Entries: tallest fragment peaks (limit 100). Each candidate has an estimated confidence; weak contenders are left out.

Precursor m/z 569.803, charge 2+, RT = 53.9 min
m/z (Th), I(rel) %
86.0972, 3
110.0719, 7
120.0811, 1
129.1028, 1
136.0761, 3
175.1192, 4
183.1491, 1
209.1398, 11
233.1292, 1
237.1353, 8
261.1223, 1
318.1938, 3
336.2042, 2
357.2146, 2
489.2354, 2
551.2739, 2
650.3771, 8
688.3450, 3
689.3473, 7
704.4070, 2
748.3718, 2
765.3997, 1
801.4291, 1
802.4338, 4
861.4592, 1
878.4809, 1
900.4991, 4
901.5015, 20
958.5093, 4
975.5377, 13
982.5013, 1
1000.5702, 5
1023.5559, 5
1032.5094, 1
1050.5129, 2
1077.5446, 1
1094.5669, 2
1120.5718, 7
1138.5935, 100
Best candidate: YPLDFARTR 99%
Modified residues: none
Elemental formula: C52H79N15O14
Calculated monoisotopic mass: 1137.5931 Da
Share of listed intensity explained: 58%
Backbone bonds with an ion: 5 of 8
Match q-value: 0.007
Observed mass: 1137.591 Da
Stretches of unproven order: F5-T8
Peaks accounted for: Imm-L/I = 86.0972, Imm-F = 120.0811, Imm-Y = 136.0761, y1+ = 175.1192, a2+ = 233.1292, b2+ = 261.1223, b4+ = 489.2354, y5+ = 650.3771, y6-NH3+ = 748.3718, y6+ = 765.3997, y7-NH3+ = 861.4592, y7+ = 878.4809, y8-NH3+ = 958.5093, y8+ = 975.5377, prec+ = 1138.5935

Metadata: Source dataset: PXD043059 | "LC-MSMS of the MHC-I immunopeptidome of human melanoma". Organism: Homo sapiens. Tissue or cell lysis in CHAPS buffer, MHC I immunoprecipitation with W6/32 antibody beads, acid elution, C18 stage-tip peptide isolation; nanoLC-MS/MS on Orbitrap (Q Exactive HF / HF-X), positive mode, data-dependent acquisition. Conditions of this sample: extract: MHC class I immunoprecipitated peptides. Undigested sample; no protease applied.